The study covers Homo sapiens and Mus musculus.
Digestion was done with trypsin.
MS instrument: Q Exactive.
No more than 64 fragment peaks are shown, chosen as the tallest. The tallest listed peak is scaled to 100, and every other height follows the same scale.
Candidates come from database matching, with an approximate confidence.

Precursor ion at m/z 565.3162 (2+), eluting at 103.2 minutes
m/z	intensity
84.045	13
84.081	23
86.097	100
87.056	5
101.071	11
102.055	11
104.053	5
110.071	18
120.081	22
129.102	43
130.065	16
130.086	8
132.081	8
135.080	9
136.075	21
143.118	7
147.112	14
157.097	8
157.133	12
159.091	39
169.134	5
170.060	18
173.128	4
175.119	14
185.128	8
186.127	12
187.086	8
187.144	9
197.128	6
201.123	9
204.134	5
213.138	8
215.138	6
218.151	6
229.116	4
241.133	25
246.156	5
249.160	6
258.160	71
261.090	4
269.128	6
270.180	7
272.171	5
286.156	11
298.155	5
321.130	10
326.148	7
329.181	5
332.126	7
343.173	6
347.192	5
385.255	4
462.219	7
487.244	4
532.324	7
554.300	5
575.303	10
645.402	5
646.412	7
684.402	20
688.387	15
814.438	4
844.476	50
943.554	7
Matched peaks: y1+ = 147.11 | y2+ = 218.15 | y3+ = 347.19 | y4+ = 462.22 | y5+ = 575.30 | y6+ = 688.39 | y8+ = 844.48 | y9+ = 943.55 | b2+ = 286.16 | b3+ = 343.17 | y1-H2O+ = 129.10 | y1-NH3+ = 130.09 | y2-NH3+ = 201.12 | y3-H2O+ = 329.18 | a2+ = 258.16 | int VG = 157.10 | int GVI = 270.18 | immonium E-H2O = 84.05 | immonium K-NH3 = 84.08 | immonium L/I = 86.10 | immonium E = 102.06 | immonium W = 159.09
Proposed peptide: WVGVILDEAK
Estimated probability: 99%
Modified residues: none; Share of listed intensity explained: 55%; Backbone bonds with an ion: 9 of 9; Observed mass: 1128.618 Da